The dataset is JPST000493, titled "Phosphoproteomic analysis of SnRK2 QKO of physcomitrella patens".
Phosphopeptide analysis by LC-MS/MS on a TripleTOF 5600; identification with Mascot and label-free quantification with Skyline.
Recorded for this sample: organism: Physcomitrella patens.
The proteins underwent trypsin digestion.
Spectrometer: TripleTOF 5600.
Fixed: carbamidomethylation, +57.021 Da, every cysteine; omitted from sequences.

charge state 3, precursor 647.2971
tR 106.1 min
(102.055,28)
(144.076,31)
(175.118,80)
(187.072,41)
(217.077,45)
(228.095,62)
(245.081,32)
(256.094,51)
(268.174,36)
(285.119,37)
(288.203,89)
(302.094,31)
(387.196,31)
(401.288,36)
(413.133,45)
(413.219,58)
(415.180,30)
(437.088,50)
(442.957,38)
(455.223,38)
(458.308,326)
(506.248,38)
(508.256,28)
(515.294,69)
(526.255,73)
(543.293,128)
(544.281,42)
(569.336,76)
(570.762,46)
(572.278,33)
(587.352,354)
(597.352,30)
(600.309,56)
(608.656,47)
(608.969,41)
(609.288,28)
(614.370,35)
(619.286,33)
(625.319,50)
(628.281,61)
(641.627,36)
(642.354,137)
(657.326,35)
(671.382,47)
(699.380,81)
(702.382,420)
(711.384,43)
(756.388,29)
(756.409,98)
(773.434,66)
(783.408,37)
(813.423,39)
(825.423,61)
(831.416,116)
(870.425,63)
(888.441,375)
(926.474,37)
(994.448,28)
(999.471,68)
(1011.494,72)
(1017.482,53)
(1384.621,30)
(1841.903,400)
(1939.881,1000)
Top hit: KREEVGGS(ph)EGEDEGLLR
Estimated probability: 0.99
Mods: phosphorylation on S8
Elemental formula: C75H127N24O34P
Precursor mass error: +0.5 ppm
Explained intensity: 74%
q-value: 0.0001
Assigned peaks:
ion	m/z
Imm-E	102.055
y1+	175.118
internal-EG	187.072
b2-NH3+	268.174
y2+	288.203
y3+	401.288
b8-H3PO4++	413.219
internal-EEVG	415.180
y4+	458.308
b10-H3PO4++	506.248
a4+	515.294
b4-NH3+	526.255
b4+	543.293
y5-H2O+	569.336
b11-H3PO4++	570.762
y11-H3PO4++	572.278
y5+	587.352
b5-NH3+	625.319
b12-H3PO4++	628.281
precursor-NH3+++	641.627
b5+	642.354
a6+	671.382
b6+	699.380
y6+	702.382
b7+	756.409
y7-H2O+	813.423
b8-H3PO4+	825.423
y7+	831.416
y8-H2O+	870.425
y8+	888.441
y9-H2O+	999.471
b10-H3PO4+	1011.494
y9+	1017.482
b13-H3PO4+	1384.621
precursor+	1939.881